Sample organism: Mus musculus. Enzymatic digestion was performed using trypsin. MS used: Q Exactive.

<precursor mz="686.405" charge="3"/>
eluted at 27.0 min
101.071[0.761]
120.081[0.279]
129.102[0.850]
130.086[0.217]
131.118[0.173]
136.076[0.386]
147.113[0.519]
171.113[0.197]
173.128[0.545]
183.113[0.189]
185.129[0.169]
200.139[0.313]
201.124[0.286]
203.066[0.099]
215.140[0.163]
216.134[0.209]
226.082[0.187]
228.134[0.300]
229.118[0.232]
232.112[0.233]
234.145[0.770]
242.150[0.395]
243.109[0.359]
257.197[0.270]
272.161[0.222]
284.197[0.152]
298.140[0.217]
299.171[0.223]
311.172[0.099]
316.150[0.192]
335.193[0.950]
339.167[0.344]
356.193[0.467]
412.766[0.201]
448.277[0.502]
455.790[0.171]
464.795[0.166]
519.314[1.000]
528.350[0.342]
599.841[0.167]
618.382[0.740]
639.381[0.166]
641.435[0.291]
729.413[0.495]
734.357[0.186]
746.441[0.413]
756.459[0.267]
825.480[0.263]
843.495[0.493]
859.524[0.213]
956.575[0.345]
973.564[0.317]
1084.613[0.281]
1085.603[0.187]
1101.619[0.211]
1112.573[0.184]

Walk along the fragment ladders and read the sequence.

The precursor at m/z 686.405, charge 3+, has a neutral mass of 2056.193 Da.

y series, read from the C-terminus, beginning at water plus a proton (19.018):
y1 147.113: +128.095 = K
y2 234.145: +87.032 = S
y3 335.193: +101.048 = T
y4 448.277: +113.084 = L/I
y5 519.314: +71.037 = A
y6 618.382: +99.068 = V
y7 746.441: +128.059 = Q
y8 859.524: +113.083 = L/I
y9 973.564: +114.040 = N
y10 1101.619: +128.055 = Q
Gap between the last y ion and the whole peptide (MH+): 955.58 = an unread stretch

Beginning at a proton (1.007), read the b ions from the N-terminus:
b2 257.197: +256.190 = possibly K + K
b ion 528.350: +271.153 = an unread stretch
b ion 641.435: +113.085 = L/I
b ion 756.459: +115.024 = D
b ion 843.495: +87.036 = S
b ion 956.575: +113.080 = L/I

Partial sequence: [256.190 Da][271.153 Da]LDSLQNLQVALTSK. Any L could be I.

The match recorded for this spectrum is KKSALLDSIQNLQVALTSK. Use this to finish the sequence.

256.190 Da is KK, whose residues add up to 256.190.
271.153 Da is SAL, whose residues add up to 271.153.
The whole peptide comes to 2056.189 Da, against 2056.193 measured.

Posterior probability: 0.99
What each peak is: {"147.113": "y1", "234.145": "y2", "335.193": "y3", "448.277": "y4", "519.314": "y5", "618.382": "y6", "746.441": "y7", "859.524": "y8", "973.564": "y9", "1101.619": "y10", "257.197": "b2", "129.102": "b2++", "528.350": "b5", "641.435": "b6", "756.459": "b7", "843.495": "b8", "956.575": "b9", "599.841": "b11++", "130.086": "y1-NH3", "216.134": "y2-H2O", "729.413": "y7-NH3", "825.480": "b8-H2O", "171.113": "int. VA", "173.128": "int. SI-CO", "183.113": "int. SI-H2O", "185.129": "int. AL", "200.139": "int. NL-CO", "201.124": "int. SI", "203.066": "int. DS", "215.140": "int. LT", "228.134": "int. NL", "229.118": "int. LD", "242.150": "int. IQ", "243.109": "int. QN", "272.161": "int. SAL", "284.197": "int. VAL", "298.140": "int. LDS-H2O", "299.171": "int. QVA", "316.150": "int. LDS", "356.193": "int. IQN", "101.071": "immonium Q"}